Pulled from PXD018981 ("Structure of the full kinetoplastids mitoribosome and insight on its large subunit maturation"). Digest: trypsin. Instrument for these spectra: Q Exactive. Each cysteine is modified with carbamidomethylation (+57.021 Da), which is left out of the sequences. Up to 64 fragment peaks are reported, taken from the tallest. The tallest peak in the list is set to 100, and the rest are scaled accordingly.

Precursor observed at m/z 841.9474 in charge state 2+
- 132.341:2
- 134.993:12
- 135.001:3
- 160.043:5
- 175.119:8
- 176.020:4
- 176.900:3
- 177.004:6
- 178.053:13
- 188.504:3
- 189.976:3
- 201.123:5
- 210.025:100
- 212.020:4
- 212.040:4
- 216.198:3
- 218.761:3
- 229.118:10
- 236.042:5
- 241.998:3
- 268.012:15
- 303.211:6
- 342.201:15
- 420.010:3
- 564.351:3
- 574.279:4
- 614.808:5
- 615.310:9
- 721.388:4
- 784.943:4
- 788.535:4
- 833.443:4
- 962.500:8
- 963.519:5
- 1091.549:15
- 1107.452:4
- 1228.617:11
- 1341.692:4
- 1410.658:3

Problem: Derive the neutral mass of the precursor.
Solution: 1681.880 Da [(m/z − 1.00728) × 2].

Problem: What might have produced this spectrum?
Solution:
#1 DILLHEASCIVEKR (prob. 0.99)

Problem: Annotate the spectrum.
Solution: 175.119 [y1+] | 201.123 [a2+] | 229.118 [b2+] | 303.211 [y2+] | 342.201 [b3+] | 614.808 [y10++] | 721.388 [b6+] | 833.443 [precursor-NH3++] | 962.500 [y8+] | 1091.549 [y9+] | 1228.617 [y10+] | 1341.692 [y11+]

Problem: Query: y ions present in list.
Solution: y1, y2, y8, y9, y10 and y11.